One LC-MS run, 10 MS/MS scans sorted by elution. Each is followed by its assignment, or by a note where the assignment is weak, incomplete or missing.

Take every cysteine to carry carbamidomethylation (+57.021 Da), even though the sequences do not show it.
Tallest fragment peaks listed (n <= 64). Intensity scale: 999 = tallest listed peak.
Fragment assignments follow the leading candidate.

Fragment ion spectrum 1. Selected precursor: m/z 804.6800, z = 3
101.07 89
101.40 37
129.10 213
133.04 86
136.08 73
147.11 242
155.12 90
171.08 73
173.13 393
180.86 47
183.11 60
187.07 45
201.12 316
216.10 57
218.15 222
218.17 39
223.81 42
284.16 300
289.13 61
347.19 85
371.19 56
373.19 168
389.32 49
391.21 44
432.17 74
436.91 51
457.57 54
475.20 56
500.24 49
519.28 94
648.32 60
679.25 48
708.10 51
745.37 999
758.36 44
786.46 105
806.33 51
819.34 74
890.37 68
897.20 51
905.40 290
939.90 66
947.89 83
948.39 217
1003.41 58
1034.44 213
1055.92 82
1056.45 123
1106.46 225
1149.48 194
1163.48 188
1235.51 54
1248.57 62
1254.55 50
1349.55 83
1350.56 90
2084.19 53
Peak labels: y1-H2O 129.10, imm(C(cam)) 133.04, y1 147.11, a2 173.13, b2-H2O 183.11, internal DA 187.07, b2 201.12, y2 218.15, b3-H2O 284.16, internal CK 289.13, y3 347.19, b4-H2O 371.19, y7^2+ 373.19, internal ACKD 475.20, b5-H2O 500.24, y5 519.28, y6 648.32, y7 745.37, y14^2+ 819.34, y16^2+ 890.37, y8 905.40, y17^2+ 947.89, y18-H2O^2+ 1003.41, y9 1034.44, y19^2+ 1055.92, y20^2+ 1106.46, y10 1163.48, y12 1349.55, y12 isotope 1350.56
Possible peptides:
1) LSTSQ[Deamidated]DAACKDAEECPETAEAK	fairly confident, 95%
Calculated monoisotopic mass: 2411.0105 Da; Order not shown by the fragments: L1-S2, S4-Q5, C9-K10, D11-A12, T18-A19

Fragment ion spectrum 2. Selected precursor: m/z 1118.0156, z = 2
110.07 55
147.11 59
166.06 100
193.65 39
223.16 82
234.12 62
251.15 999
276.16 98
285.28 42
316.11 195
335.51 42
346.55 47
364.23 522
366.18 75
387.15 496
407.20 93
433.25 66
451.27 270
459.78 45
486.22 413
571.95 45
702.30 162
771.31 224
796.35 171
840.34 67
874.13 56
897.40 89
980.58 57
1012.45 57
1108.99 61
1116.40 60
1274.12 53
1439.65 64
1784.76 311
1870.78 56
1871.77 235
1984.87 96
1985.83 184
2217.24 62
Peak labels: imm(H) 110.07, y1 147.11, a2 223.16, b2 251.15, y2 276.16, b3 364.23, y3 407.20, b4-H2O 433.25, b4 451.27, y6 796.35, y7 897.40, parent-H2O^2+ 1108.99, b13 1439.65, y15 1784.76, y16 1871.77, y17 1984.87
Possible peptides:
1) LHISPSNMTNQN[Deamidated]TPEYMEK	doubtful, 25%
2) LHISPSNMTNQ[Deamidated]NTPEYMEK	doubtful, 25%
3) LHISPSN[Deamidated]MTNQNTPEYMEK	doubtful, 20%
4) LHISPSNMTN[Deamidated]QNTPEYMEK	doubtful, 15%
The doubt is over which residue is modified.

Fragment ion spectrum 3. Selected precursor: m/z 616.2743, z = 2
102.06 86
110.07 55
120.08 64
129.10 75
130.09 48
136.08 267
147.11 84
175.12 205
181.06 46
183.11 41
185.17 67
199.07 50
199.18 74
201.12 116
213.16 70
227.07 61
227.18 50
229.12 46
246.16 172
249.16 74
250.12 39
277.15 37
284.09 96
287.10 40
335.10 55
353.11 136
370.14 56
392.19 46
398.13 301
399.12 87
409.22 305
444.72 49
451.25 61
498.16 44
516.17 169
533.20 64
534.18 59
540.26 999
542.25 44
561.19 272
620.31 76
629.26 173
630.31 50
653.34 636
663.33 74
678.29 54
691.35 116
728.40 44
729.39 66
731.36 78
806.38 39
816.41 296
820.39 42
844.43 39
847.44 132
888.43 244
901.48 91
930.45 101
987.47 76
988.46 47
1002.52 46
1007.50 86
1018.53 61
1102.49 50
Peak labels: a1 102.06, imm(Y) 136.08, y1 175.12, b2-H2O 227.07, y2 246.16, internal YI-CO 249.16, internal YI 277.15, b3-H2O 284.09, internal N[Deamidated]GN 287.10, y3-NH3 392.19, b4-H2O 398.13, b4-NH3 399.12, y3 409.22, y4 540.26, b5-H2O 561.19, y5 653.34, y6 816.41, y7 930.45, y8 987.47, y9 1102.49
Possible peptides:
1) EN[Deamidated]GNYIMYAR	confident, 99%
Calculated monoisotopic mass: 1230.5339 Da; Order not shown by the fragments: none

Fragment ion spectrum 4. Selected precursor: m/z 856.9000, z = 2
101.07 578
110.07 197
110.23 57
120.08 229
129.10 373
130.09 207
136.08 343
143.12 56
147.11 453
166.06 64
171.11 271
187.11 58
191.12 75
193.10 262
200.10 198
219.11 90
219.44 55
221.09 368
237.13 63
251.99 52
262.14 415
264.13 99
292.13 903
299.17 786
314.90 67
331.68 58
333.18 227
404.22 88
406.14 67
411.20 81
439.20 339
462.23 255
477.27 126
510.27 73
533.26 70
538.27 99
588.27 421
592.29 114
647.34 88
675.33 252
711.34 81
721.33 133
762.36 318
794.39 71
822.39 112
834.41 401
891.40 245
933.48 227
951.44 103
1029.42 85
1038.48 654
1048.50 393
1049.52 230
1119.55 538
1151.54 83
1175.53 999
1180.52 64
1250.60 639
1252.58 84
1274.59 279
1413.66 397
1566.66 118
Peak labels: imm(Q) 101.07, y1-H2O 129.10, y1-NH3 130.09, imm(Y) 136.08, a2 143.12, y1 147.11, b2 171.11, internal AQ 200.10, y2 262.14, b3 299.17, b4 462.23, y4 477.27, y5 592.29, y6 721.33, y13-H2O^2+ 762.36, y7 834.41, y8 933.48, y9 1048.50, y10 1119.55, y11 1250.60, y12 1413.66
Possible peptides:
1) VAQYMADVLEDSKDK selected as M+1	fairly confident, 90%
Calculated monoisotopic mass: 1710.8135 Da; Order not shown by the fragments: V1-A2, S12-K13
Probably mixed in: GYAFVHFETQEAADK/2 at m/z 856.90, with b2 221.09, b3 292.13, y3 333.18, y4 404.22, b4 439.20, b5 538.27, b6 675.33, b7 822.39, y8 891.40, b8 951.44, y9 1038.48, y10 1175.53, y11 1274.59

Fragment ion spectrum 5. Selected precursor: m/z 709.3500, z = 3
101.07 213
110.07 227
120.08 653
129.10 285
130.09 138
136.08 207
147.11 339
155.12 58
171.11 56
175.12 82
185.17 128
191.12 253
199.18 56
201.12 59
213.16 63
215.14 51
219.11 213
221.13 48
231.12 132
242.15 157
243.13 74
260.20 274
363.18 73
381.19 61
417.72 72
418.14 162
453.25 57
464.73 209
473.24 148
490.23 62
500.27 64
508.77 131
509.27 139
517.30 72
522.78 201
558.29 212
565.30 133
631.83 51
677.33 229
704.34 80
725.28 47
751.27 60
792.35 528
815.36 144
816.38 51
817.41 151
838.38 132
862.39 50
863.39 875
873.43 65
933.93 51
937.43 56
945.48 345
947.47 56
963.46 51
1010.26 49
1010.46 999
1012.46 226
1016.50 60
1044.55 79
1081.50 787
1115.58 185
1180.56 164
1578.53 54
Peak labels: imm(Q) 101.07, imm(H) 110.07, imm(F) 120.08, y1-H2O 129.10, y1-NH3 130.09, y1 147.11, internal VA 171.11, internal AF-CO 191.12, internal EL-CO 215.14, internal AF 219.11, internal LQ 242.15, internal EL 243.13, y2 260.20, b3-H2O 363.18, b3 381.19, internal ADCA 418.14, b8-NH3^2+ 464.73, b8^2+ 473.24, y5-NH3 500.27, y5 517.30, b9^2+ 522.78, b10^2+ 558.29, internal PPELQ 565.30, b11^2+ 631.83, y6 677.33, b6 704.34, y7 792.35, b7 817.41, y8 863.39, b8 945.48, y9 1010.46, b9 1044.55, y10 1081.50, b10 1115.58, y11 1180.56
Possible peptides:
1) DKHPPELQVAFADCAADIK selected as M+1	fairly confident, 90%
Calculated monoisotopic mass: 2124.0310 Da; Order not shown by the fragments: D1-H3, P4-E6, A15-D17

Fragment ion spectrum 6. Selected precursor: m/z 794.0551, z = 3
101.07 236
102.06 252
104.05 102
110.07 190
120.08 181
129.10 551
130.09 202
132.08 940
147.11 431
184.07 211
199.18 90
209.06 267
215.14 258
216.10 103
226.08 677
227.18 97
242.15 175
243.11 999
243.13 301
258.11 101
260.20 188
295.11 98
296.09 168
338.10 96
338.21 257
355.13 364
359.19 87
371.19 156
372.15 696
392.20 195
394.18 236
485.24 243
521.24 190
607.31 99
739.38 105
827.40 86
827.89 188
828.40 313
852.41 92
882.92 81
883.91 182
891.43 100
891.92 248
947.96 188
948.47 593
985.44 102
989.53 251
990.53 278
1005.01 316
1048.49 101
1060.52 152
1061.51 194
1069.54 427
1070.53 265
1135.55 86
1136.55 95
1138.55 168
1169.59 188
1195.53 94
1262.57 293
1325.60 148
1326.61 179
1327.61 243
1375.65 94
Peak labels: imm(Q) 101.07, imm(E) 102.06, imm(M) 104.05, y1-H2O 129.10, y1-NH3 130.09, y1 147.11, b2-NH3 226.08, b2 243.11, b3-NH3 355.13, internal TEK 359.19, internal QEL 371.19, b3 372.15, y3 392.20, b4 485.24, y4 521.24, y14^2+ 827.40, y7 852.41, y15-H2O^2+ 882.92, y15^2+ 891.92, y16^2+ 948.47, y17^2+ 1005.01, y18-H2O^2+ 1060.52, y11 1325.60, y11 isotope 1326.61, y11 2nd isotope 1327.61
Possible peptides:
1) NQELLQ[Deamidated]SQLTEKDSMIENMK	leaning, 65%
2) NQELLQSQ[Deamidated]LTEKDSMIENMK	doubtful, 30%
The doubt is over which residue is modified.

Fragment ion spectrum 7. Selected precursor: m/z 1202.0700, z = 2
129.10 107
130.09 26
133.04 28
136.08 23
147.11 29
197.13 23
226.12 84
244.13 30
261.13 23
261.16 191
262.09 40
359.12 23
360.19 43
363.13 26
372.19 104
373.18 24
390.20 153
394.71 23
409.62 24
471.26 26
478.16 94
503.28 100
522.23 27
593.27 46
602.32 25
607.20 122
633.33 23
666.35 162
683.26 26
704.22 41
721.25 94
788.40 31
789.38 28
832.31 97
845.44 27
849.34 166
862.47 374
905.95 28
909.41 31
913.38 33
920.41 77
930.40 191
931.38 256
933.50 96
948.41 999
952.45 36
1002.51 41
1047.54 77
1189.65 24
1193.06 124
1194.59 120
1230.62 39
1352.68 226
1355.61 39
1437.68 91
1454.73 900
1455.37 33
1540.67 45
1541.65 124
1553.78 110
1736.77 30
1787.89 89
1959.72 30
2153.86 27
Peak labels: y1-H2O 129.10, y1-NH3 130.09, a1 133.04, imm(Y) 136.08, y1 147.11, internal VP 197.13, y2-NH3 244.13, y2 261.16, b2 262.09, internal DEN 359.12, internal VPY 360.19, b3 363.13, y3-H2O 372.19, y3-NH3 373.18, y3 390.20, internal ENKV 471.26, b4 478.16, y4 503.28, internal PYFN 522.23, internal PYFNA 593.27, internal PVYLE 602.32, b5 607.20, y5 666.35, b6-NH3 704.22, b6 721.25, b7-NH3 832.31, y7-NH3 845.44, b7 849.34, y7 862.47, a8 920.41, b8-H2O 930.40, b8-NH3 931.38, y8 933.50, b8 948.41, y9 1047.54, parent-NH3^2+ 1193.06, b11 1355.61, y12 1454.73, b13 1540.67
Possible peptides:
1) CTTDENKVPYFNAPVYLENK selected as M+1	fairly confident, 90%
Calculated monoisotopic mass: 2401.1260 Da; Order not shown by the fragments: C1-T2, P9-F11, P14-V15

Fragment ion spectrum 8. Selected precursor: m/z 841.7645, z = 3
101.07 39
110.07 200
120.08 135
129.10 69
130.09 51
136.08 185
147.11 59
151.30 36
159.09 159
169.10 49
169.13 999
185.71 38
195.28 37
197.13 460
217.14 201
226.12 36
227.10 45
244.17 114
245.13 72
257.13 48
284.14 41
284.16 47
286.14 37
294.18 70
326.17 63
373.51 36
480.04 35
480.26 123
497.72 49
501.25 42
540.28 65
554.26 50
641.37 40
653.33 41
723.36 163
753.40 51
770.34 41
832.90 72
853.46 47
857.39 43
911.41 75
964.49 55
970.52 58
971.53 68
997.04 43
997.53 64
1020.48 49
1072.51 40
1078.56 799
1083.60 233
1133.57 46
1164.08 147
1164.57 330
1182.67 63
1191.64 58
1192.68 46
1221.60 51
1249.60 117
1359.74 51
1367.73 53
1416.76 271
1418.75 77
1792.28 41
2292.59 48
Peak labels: imm(Q) 101.07, imm(H) 110.07, imm(F) 120.08, y1-H2O 129.10, y1-NH3 130.09, y1 147.11, imm(W) 159.09, internal PA 169.10, a2 169.13, b2 197.13, internal PQ 226.12, internal PE 227.10, b3 284.16, y2 294.18, internal PEV 326.17, y3 480.26, b9^2+ 497.72, b10^2+ 554.26, b14^2+ 723.36, y6 753.40, b8 857.39, y8-NH3 964.49, y18^2+ 997.04, y9 1078.56, y21^2+ 1164.08, y21^2+ isotope 1164.57, y10 1191.64, y12 1359.74, y13 1416.76
Possible peptides:
1) PVSSCTPQHIGPAIPEVSSVWFK	confident, 99%
Calculated monoisotopic mass: 2522.2628 Da; Order not shown by the fragments: P1-V2, S4-C5, T6-Q8, P12-A13, P15-V17, S18-V20

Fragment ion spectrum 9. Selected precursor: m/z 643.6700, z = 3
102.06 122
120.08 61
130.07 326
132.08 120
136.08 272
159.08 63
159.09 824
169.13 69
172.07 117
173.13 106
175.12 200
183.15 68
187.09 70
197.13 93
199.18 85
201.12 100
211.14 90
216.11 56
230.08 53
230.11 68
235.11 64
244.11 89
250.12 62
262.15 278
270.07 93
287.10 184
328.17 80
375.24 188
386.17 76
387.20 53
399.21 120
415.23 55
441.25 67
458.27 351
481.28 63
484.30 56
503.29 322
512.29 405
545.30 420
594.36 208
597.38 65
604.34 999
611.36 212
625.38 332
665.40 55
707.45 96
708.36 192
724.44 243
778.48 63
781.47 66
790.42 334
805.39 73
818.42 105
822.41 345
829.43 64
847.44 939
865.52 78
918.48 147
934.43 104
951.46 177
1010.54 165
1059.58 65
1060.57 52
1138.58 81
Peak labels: imm(W) 159.09, internal PV-CO 169.13, internal IS-CO 173.13, y1 175.12, a2 183.15, internal PV 197.13, internal IS 201.12, b2 211.14, internal TQ 230.11, y2 262.15, internal PVM 328.17, y3 375.24, y6-NH3^2+ 387.20, internal PVMA 399.21, b4 441.25, a5 484.30, y4 503.29, b5 512.29, a6 597.38, y5 604.34, internal PVMALV 611.36, b6 625.38, b7 724.44, b8 781.47, y6 790.42, y7-H2O 829.43, y7 847.44, y8 918.48
Possible peptides:
1) IPVMALVGN[Deamidated]DAGWTQISR	leaning, 70%
2) IPVMALVGNDAGWTQISR selected as M+1	doubtful, 25%
The extra dalton could be deamidation or an isotope peak.

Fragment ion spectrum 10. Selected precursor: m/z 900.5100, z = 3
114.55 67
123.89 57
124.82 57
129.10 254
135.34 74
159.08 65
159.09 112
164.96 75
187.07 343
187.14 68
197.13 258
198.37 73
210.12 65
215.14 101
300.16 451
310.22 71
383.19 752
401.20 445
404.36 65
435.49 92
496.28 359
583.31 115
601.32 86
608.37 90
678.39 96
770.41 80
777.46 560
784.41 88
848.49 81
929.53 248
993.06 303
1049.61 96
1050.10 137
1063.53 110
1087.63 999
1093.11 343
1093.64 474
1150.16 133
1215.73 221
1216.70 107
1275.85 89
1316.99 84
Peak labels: a2 159.08, b2 187.07, internal LT-CO 187.14, internal LT-H2O 197.13, internal LT 215.14, b3 300.16, b4-H2O 383.19, b4 401.20, b5-H2O 496.28, b6-H2O 583.31, b6 601.32, y12^2+ 608.37, y7 777.46, y20^2+ 993.06, y21^2+ 1049.61, y21^2+ isotope 1050.10, y11 1087.63, y22^2+ 1093.11, y12 1215.73
Possible peptides:
1) DALTLSLSEQVAAALKPAAAPPPTPLR selected as M+1	fairly confident, 90%
Calculated monoisotopic mass: 2697.5065 Da; Order not shown by the fragments: D1-A2, S8-L15, P17-A20, P21-R27

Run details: This sample is of Homo sapiens origin. Recorded for this sample: strain: MCF7; material: cell line. Digestion protease: trypsin. How were the ions fragmented? By HCD.